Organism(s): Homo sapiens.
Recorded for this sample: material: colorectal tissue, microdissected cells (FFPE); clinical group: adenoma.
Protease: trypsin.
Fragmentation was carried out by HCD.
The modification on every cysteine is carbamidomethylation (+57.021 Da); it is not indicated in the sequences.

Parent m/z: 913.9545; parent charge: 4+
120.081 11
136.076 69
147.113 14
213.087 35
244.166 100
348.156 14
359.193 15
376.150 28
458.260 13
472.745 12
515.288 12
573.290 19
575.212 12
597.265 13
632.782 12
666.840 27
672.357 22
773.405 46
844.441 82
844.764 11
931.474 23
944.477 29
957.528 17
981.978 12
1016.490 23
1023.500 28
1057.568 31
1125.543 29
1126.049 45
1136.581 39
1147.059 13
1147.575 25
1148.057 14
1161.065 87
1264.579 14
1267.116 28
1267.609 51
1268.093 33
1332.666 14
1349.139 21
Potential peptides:
#1 GPREEIVYLPCIYRN[Deamidated]TGTEAPDYLATVDVDPK	confident
Molecular formula: C162H250N40O54S
Monoisotopic mass: 3651.7767 Da
Error: +3.3 ppm
Matched intensity: 73%
From protein: Methanethiol oxidase (SELENBP1, Q13228)
Order not fixed by the main ion series: G1-Y8, P10-N15, T16-E19, P21-D22
Marked peaks:
  244.166 y2+
  1161.065 b20++
  844.441 y8+
  136.076 imm(Y)
  1267.609 b22++ isotope
  773.405 y7+
  1126.049 b19++ isotope
  213.087 int PD
  1057.568 b9+
  1125.543 b19++
  944.477 b8+
  376.150 int PDY
  1267.116 b22++
  666.840 y12++
  931.474 b15++
  672.357 y6+
  573.290 y5+
  957.528 y9+
  359.193 y3+
  147.113 y1+
  1332.666 y12+
  458.260 y4+
  472.745 b8++